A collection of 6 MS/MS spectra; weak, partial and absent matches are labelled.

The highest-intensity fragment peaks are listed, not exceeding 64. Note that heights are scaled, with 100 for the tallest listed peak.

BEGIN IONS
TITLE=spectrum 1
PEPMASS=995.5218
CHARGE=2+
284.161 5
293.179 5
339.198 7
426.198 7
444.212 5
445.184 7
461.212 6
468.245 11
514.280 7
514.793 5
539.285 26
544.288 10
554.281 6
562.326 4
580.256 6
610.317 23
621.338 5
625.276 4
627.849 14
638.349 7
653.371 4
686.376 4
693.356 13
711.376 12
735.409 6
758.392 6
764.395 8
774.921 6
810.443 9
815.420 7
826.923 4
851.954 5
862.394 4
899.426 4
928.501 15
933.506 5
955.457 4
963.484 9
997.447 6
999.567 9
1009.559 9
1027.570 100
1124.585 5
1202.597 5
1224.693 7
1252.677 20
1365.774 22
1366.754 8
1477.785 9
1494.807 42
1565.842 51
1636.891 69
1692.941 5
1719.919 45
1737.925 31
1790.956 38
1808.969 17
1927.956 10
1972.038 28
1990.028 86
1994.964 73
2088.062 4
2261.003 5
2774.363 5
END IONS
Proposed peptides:
1. ELLQHHGLVPQIEAATAY (99%)
Annotated peaks: int(PQIE) 468.245, b9++ 514.280, int(PQIEA) 539.285, int(PQIEAA) 610.317, b5 621.338, y6 625.276, b6 758.392, b14-NH3++ 774.921, b15-NH3++ 810.443, b7 815.420, b8 928.501, y9 963.484, a9 999.567, b9-H2O 1009.559, b9 1027.570, a11 1224.693, b11 1252.677, b12 1365.774, b13-NH3 1477.785, b13 1494.807, b14 1565.842, b15 1636.891, b16-H2O 1719.919, b16 1737.925, b17-H2O 1790.956, b17 1808.969, p 1990.028

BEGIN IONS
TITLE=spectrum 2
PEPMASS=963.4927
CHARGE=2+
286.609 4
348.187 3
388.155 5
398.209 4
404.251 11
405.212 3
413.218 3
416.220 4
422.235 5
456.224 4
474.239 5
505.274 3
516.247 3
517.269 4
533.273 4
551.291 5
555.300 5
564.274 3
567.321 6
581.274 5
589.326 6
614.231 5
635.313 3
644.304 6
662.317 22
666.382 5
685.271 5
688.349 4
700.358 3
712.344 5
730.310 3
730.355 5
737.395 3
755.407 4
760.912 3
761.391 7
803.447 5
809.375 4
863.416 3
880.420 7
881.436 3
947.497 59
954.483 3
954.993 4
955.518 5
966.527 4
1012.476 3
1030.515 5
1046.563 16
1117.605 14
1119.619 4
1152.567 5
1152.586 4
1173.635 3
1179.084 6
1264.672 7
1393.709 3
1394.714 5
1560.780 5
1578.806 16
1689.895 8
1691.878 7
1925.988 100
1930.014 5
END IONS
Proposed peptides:
1. SFIGQQ(+0.98)FAVGSHVYSVAK (98%)
Annotated peaks: b3 348.187, y4 404.251, b4 405.212, a5 505.274, b5-NH3 516.247, b5 533.273, y5 567.321, b6-H2O 644.304, b6 662.317, y6 666.382, y13-H2O++ 688.349, y14++ 761.391, y7 803.447, b7 809.375, b8 880.420, b17-H2O++ 881.436, y9 947.497, p-H2O++ 954.483, p-NH3++ 954.993, y10 1046.563, y11 1117.605, y12 1264.672, y13 1393.709, y15-H2O 1560.780, y15 1578.806, y16 1691.878, p 1925.988

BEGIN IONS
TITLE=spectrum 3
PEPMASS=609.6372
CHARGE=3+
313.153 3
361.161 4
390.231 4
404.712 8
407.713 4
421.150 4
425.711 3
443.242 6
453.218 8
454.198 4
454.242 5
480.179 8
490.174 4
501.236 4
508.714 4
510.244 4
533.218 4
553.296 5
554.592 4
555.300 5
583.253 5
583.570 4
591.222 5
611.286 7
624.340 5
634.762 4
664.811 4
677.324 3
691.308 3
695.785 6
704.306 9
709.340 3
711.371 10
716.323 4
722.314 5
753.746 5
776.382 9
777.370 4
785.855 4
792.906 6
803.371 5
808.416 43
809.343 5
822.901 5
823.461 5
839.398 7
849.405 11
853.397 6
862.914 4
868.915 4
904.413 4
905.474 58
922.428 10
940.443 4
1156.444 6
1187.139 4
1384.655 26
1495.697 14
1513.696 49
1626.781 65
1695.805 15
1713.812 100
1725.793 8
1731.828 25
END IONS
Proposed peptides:
1. LSLEGD(-18.01)HSTPPSAYGSVK (40%)
2. LSLEGDHST(-18.01)PPSAYGSVK (20%)
3. LSLEGDHS(-18.01)TPPSAYGSVK (20%)
4. LS(-18.01)LEGDHSTPPSAYGSVK (5%)
5. another sequence or form (15%)
Localization is not certain.
Annotated peaks, assuming the first: y4 390.231, y8++ 404.712, int(EGD(-18.01)H) 421.150, b4 443.242, b10-H2O++ 501.236, b10++ 510.244, y5 553.296, y6 624.340, y7 711.371, b7-H2O 716.323, b8-H2O 803.371, y8 808.416, b9-H2O 904.413, y9 905.474, b9 922.428, y14 1384.655, y15-H2O 1495.697, y15 1513.696, y16 1626.781, y17-H2O 1695.805, y17 1713.812

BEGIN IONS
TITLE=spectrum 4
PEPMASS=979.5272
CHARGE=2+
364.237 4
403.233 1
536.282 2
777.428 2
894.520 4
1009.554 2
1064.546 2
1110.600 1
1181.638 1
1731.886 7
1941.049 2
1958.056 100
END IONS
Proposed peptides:
1. IIHGN(+0.98)QIATN(+0.98)GVVHVIDR (85%)
2. another sequence or form (15%)
Annotated peaks: b3 364.237, y3 403.233, b5 536.282, b7 777.428, y8 894.520, y9 1009.554, b10 1064.546, y10 1110.600, y11 1181.638, y16 1731.886, p 1958.056

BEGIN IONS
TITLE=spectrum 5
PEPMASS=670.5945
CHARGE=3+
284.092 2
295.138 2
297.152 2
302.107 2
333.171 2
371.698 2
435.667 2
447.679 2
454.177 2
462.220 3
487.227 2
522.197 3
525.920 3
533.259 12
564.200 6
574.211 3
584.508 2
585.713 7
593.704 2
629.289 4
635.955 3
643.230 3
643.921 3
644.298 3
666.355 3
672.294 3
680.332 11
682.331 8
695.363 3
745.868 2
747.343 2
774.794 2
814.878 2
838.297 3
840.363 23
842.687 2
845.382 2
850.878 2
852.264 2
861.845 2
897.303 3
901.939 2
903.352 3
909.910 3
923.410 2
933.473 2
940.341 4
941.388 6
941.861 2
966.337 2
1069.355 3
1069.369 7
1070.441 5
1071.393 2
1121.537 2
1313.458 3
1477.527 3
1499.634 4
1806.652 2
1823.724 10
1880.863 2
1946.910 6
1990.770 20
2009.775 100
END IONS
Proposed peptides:
1. C(+119.00)C(+57.02)KADDKETC(+57.02)FAEEGK (85%)
2. another sequence or form (15%)
Annotated peaks: y3 333.171, y4 462.220, y5 533.259, b9++ 585.713, y6 680.332, b12++ 774.794, y7 840.363, y8-H2O 923.410, b7 940.341, y8 941.388, b8 1069.369, y9 1070.441, b11 1477.527, y13 1499.634, b14 1806.652, p 2009.775

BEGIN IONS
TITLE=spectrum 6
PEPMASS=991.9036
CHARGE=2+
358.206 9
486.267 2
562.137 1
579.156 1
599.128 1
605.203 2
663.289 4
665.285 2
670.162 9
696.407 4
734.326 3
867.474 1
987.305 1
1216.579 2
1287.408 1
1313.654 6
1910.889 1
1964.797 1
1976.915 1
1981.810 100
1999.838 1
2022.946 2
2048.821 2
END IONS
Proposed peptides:
1. C(+119.00)ESC(+57.02)APGYEGNPIQPGGK (40%)
2. another sequence or form (60%)
Annotated peaks: y4 358.206, y5 486.267, b4 599.128, b5 670.162, y7 696.407, y9 867.474, b8 987.305, y12 1216.579, b11 1287.408, y13 1313.654

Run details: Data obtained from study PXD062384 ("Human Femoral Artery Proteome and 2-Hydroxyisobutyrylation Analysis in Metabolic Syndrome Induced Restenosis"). Organism(s): Homo sapiens. Cleavage enzyme: trypsin. Data acquired on timsTOF Pro. Peaks come from MaxQuant's processed lists, in which most multiply charged fragments are given as 1+.